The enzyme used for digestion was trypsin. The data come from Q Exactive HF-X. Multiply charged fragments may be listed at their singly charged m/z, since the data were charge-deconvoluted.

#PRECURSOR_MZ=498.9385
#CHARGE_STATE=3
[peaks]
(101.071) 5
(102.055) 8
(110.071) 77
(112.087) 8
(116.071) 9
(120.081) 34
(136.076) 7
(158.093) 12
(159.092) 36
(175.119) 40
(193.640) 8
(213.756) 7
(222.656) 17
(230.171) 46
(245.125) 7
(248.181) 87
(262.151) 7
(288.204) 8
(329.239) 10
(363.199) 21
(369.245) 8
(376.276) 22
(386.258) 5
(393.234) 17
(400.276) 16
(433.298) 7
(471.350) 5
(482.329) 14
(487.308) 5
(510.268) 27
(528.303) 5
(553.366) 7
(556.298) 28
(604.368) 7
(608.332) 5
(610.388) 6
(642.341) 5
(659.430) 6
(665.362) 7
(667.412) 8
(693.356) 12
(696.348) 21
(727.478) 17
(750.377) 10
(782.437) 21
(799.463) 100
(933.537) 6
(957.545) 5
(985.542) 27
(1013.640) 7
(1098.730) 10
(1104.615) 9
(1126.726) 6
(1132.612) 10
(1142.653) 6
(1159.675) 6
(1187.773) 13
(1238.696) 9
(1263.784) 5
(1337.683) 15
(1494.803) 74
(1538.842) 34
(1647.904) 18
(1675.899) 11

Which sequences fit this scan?
(tmt)-RLAGGDWFTSR
Posterior probability: 99%
Other candidates: -

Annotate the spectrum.
imm(R-17) at 112.09, imm(F) at 120.08, y_1-17 at 158.09, imm(W) at 159.09, y_1 at 175.12, b_1^2 at 193.64, cleaved tag at 230.17, y_2-17 at 245.13, y_2 at 262.15, y_3 at 363.20, b_2-17 at 482.33, y_4 at 510.27, b_3-17 at 553.37, b_9-18^2 at 608.33, b_4-17 at 610.39, b_5-17 at 667.41, y_5 at 696.35, b_6-17 at 782.44, b_6 at 799.46, a_7 at 957.55, b_7 at 985.54, a_8 at 1104.62, b_8 at 1132.61, parent at 1494.80

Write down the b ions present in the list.
b1, b6, b7 and b8.

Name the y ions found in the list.
y1, y2, y3, y4 and y5.